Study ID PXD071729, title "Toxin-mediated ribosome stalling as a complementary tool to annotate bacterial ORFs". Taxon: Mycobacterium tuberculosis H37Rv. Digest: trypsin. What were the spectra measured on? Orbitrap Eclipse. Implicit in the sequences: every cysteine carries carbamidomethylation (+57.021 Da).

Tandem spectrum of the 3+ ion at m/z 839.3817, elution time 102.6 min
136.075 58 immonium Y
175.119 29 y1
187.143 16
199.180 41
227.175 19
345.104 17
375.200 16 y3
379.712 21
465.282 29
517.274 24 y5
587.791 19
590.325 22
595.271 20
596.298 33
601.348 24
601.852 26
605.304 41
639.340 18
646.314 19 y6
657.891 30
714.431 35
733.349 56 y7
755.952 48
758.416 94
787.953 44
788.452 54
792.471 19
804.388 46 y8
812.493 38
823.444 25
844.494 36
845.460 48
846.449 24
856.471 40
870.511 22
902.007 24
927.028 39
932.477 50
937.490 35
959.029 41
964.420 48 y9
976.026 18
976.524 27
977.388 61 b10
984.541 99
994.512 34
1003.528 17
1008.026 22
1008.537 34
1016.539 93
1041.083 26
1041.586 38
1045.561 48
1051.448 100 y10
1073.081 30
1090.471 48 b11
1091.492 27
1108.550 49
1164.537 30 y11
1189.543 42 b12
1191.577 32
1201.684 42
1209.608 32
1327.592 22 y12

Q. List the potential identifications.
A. SPDFSAADADIVYLSCASEAAAER
How sure: firm

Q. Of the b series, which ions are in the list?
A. b10, b11 and b12.